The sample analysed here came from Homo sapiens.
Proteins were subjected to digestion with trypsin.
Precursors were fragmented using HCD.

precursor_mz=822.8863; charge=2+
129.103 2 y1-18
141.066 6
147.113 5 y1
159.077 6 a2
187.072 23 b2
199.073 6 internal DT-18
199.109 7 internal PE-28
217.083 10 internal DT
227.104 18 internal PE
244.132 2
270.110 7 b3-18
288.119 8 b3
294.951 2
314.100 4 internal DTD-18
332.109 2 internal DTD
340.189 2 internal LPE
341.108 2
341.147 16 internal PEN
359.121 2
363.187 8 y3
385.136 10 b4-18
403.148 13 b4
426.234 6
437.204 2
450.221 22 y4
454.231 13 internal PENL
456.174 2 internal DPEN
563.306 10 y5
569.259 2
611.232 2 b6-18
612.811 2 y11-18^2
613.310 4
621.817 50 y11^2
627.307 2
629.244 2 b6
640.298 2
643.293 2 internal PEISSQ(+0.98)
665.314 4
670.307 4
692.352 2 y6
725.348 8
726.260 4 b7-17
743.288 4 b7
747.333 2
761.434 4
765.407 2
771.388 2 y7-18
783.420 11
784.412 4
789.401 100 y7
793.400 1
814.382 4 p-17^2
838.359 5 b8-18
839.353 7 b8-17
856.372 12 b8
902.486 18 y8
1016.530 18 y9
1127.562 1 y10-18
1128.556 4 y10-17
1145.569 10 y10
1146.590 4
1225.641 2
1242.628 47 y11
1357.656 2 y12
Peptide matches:
1) ADTDPENLPEISSQ(+0.98)K (0.99)
Modifications: deamidation on Q14 | Chemical formula: C68H109N17O30 | Monoisotopic mass: 1643.7526 Da | Error: +3.3 ppm | Matched intensity: 87% | Protein: Endoplasmic reticulum mannosyl-oligosaccharide 1,2-alpha-mannosidase (MAN1B1, Q9UKM7) | Location: 142-156 | Taxon: Homo sapiens | Residues whose order the peaks leave open: A1-D2, S13-Q14